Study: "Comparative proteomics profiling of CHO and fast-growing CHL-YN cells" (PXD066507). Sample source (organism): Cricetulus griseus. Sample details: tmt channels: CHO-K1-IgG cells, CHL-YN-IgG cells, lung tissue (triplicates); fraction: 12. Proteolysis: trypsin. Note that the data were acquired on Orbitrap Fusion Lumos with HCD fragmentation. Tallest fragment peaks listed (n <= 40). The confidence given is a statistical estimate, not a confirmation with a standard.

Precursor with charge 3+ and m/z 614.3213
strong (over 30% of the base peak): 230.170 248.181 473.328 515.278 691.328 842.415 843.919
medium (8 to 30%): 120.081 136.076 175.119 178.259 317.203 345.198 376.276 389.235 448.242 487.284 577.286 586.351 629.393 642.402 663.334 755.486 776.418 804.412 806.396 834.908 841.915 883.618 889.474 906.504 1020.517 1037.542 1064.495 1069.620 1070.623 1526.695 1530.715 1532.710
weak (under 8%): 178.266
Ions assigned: 175.12 [y1 +R]; 389.24 [y4^2 +MNK(+229.16)]; 906.50 [y5 +E]; 1037.54 [y6 +M]; 317.20 [b1 +(+229.16)-S]; 448.24 [b2 +M]; 577.29 [b3 +E]; 691.33 [b4 +N]; 804.41 [b5 +I]; 1064.50 [b7 +ME]; 629.39 [y3-17]; 889.47 [y5-17]; 1020.52 [y6-17]; 663.33 [a4]; 776.42 [a5]; 230.17 [whole tag]
Call: (+229.16)-SMENIMEMNK(+229.16)R
Confidence: 0.99
Not ruled out: -
Modified residues: a TMT 6/10/11-plex tag on the N-terminus and a TMT 6/10/11-plex tag on K10
Elemental formula: C70[13C]8H135N19[15N]2O23S3
Mass error: +0.5 ppm
Cleavages seen: 8 of 10
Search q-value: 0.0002
Observed mass: 1839.942 Da